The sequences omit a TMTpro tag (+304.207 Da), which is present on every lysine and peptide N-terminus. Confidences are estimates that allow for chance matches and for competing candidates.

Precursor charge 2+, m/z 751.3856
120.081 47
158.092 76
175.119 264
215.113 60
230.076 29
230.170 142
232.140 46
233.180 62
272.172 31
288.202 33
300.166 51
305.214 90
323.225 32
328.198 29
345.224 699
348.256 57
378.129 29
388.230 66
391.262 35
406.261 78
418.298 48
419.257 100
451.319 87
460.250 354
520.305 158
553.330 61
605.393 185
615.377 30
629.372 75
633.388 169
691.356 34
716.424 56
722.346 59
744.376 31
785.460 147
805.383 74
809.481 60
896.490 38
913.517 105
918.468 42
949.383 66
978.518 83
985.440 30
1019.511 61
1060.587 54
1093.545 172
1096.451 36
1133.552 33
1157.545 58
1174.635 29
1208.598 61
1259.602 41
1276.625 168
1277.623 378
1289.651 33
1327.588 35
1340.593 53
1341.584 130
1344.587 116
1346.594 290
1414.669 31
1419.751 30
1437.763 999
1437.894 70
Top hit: NTIM(ox)FDDIGR, high
Mods: oxidation on M4; Elemental formula: C58[13C]7H105N15[15N]2O21S; Calculated monoisotopic mass: 1500.7567 Da; Error: -0.0 ppm; Intensity explained: 43%; Backbone bonds with an ion: 8 of 9; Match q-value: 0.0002; From protein: Ubiquitin-like domain-containing CTD phosphatase 1 (Ublcp1, Q8BGR9); Protein positions: 247-256; Residues whose order the peaks leave open: F5-D6
Fragment assignments: 120.081 [Imm-F]; 158.092 [y1-NH3]; 175.119 [y1]; 215.113 [y2-NH3]; 232.140 [y2]; 305.214 [whole tag]; 328.198 [y3-NH3]; 345.224 [y3]; 378.129 [FDD internal]; 391.262 [a1]; 419.257 [b1]; 460.250 [y4]; 520.305 [b2]; 605.393 [a3]; 615.377 [b3-H2O]; 633.388 [b3]; 716.424 [b4-CH4SO]; 722.346 [y6]; 805.383 [y7-CH4SO]; 918.468 [y8-CH4SO]; 978.518 [b6-CH4SO]; 1019.511 [y9-CH4SO]; 1093.545 [b7-CH4SO]; 1157.545 [b7]

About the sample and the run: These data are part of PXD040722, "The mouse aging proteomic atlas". Origin (species): Mus musculus. Sample details: strain: C57BL/6J; genotype: wild type; mixed in run: ages 6, 15, 24 and 30 months. Enzyme: trypsin. Recorded on Orbitrap Fusion Lumos.